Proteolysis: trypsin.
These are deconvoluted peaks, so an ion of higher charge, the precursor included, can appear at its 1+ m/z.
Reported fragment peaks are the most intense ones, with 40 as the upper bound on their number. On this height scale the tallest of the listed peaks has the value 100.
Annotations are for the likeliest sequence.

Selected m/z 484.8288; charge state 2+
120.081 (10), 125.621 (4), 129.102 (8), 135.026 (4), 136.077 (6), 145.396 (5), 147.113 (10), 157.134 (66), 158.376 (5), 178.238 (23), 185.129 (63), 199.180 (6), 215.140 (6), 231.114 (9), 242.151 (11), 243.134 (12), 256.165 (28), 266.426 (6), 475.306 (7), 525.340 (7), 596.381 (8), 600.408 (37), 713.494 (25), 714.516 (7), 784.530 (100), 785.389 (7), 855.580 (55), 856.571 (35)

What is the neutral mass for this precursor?
Applying (m/z − 1.00728) × 2 yields 967.643 Da.

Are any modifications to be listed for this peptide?
No, nothing to report.

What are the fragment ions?
147.11,y1 +K
600.41,y5
713.49,y6 +L
784.53,y7 +A
185.13,b2 +IA
256.17,b3 +A
129.10,y1-H2O
157.13,a2
242.15,internal LQ

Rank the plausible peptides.
IAALLQVIK, probability 0.98

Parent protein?
Uncharacterized protein LOC113501747 (LOC113501747, A0A7E5WDM5, Trichoplusia ni), residues 314 to 322.

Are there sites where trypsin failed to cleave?
None were missed.

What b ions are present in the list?
b2 and b3.